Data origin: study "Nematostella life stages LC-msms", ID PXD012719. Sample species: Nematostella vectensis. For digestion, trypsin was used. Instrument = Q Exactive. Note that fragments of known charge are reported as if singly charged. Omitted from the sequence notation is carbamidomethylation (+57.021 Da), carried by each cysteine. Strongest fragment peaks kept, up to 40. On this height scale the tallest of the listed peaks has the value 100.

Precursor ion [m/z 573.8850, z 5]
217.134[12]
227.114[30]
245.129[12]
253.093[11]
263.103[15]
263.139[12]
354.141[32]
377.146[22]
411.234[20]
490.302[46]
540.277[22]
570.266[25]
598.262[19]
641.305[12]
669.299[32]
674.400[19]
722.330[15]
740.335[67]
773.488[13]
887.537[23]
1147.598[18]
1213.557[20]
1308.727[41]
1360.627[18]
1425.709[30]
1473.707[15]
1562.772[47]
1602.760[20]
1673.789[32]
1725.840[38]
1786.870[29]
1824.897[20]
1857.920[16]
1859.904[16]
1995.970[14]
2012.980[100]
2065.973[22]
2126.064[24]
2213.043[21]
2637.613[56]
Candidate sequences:
1. TDHPFAAISTVYHGREPGEFLEALAH: almost certain, 99%
PTMs: none | Formula: C130H189N35O39 | Monoisotopic mass: 2864.3882 Da | Mass error: +0.1 ppm | Bonds covered: 14 of 25 | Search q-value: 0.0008 | Source protein: Gelsolin-like domain-containing protein (NEMVEDRAFT_v1g158484, A7RGV0) | Protein positions: 346-371 | Taxon: Nematostella vectensis | Residues the ladder does not order: T1-H3, P4-F5, S9-T10, G14-E19, A23-L24, A25-H26
Matched peaks: 227.114: y2; 411.234: y4; 540.277: y5; 1425.709: y13; 1562.772: y14; 1725.840: y15; 1824.897: y16; 2012.980: y18; 2126.064: y19; 354.141: b3; 598.262: b5; 669.299: b6; 740.335: b7; 2065.973: b19; 2213.043: b20; 1995.970: y18-NH3; 722.330: b7-H2O; 570.266: a5; 641.305: a6; 217.134: internal PF-CO; 245.129: internal PF; 253.093: internal DH; 263.139: internal VY